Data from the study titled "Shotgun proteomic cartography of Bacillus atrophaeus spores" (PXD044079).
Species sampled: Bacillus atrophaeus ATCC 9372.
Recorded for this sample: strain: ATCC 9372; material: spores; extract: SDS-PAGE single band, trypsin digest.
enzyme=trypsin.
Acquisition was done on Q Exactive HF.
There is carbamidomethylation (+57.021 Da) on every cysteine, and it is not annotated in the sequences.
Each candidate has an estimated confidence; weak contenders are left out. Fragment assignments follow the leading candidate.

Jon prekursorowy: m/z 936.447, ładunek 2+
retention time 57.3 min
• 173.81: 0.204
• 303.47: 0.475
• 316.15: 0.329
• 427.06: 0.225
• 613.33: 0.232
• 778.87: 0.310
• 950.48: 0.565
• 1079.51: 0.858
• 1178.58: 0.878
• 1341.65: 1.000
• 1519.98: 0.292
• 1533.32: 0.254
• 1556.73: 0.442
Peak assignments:
950.48 y8
1079.51 y9 +E
1178.58 y10 +V
1341.65 y11 +Y
1556.73 y13 +SQ
778.87 y13^2
316.15 b3 +SDI
Matches:
- SDISQYVETEKEQSTK	high, 90%
Mods: none; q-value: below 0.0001; Protein match: GltT (BATR1942_02725, A0ABN3Z761); Protein positions: 115-130; Order taken from the database: S1-I3, S4-Q5, T9-K16